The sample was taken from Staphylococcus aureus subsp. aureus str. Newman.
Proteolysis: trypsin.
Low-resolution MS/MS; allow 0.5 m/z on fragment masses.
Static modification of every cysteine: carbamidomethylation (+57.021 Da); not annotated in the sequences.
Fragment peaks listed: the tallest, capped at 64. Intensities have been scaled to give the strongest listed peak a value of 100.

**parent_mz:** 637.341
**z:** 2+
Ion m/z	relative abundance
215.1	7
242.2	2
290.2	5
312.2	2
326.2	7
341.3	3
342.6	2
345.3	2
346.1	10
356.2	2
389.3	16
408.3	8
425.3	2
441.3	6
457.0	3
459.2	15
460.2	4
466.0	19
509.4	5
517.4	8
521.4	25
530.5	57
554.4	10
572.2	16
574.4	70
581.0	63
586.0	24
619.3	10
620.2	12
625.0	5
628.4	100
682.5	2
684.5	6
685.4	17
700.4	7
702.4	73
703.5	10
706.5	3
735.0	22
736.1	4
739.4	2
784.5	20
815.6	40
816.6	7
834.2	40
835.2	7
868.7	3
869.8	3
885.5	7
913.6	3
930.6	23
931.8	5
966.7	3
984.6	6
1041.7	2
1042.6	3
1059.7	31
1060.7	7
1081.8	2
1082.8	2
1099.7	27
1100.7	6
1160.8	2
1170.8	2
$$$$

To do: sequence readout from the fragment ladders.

The precursor ion at m/z 637.341 carries charge 2+, so its neutral mass is 1272.667 Da.

The y-ion series, read from the C-terminus, with a start of 19.018 (water plus a proton):
y2 290.2: +271.2 = maybe D + R; order not shown
y3 389.3: +99.1 = V
y4 517.4: +128.1 = K/Q
y5 574.4: +57.0 = G
y6 702.4: +128.0 = K/Q
y7 815.6: +113.2 = L/I
y8 930.6: +115.0 = D
y9 1059.7: +129.1 = E
y10 1160.8: +101.1 = T
From: last y ion; to: whole peptide (MH+); difference: 112.9 = L/I

b series, reading in from the N-terminus, initial value a proton (1.007):
b2 215.1: +214.1 = maybe D + V, or L/I + T; order not shown
b4 459.2: +244.1 = maybe D + E, or F + P, or L/I + M, or M(+15.99) + P; order not shown
b6 700.4: +241.2 = maybe K/Q + L/I; order not shown
b8 885.5: +185.1 = maybe A + N, or G + K/Q; order not shown
b9 984.6: +99.1 = V
b10 1099.7: +115.1 = D
Taking water and the last b ion from MH+ leaves 156.0 = R

Peptide matched to the spectrum: LTEDIQGKVDR, computed mass 1272.667 Da. The mass differences alone cannot distinguish L from I or K from Q.

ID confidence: confident
Matched peaks:
mz,ion
215.1,b(2)
290.2,y(2)
326.2,b(3)-H2O
389.3,y(3)
408.3,y(7)^2
441.3,b(4)-H2O
459.2,b(4)
460.2,b(4)+i
466.0,y(8)^2
517.4,y(4)
521.4,y(9)-H2O^2
530.5,y(9)^2
554.4,b(5)-H2O
574.4,y(5)
581.0,y(10)^2
628.4,precursor-H2O^2
682.5,b(6)-H2O
684.5,y(6)-H2O
685.4,y(6)-NH3
700.4,b(6)
702.4,y(6)
703.5,y(6)+i
739.4,b(7)-H2O
815.6,y(7)
816.6,y(7)+i
885.5,b(8)
913.6,y(8)-NH3
930.6,y(8)
931.8,y(8)+i
966.7,b(9)-H2O
984.6,b(9)
1041.7,y(9)-H2O
1042.6,y(9)-NH3
1059.7,y(9)
1060.7,y(9)+i
1081.8,b(10)-H2O
1099.7,b(10)
1100.7,b(10)+i
1160.8,y(10)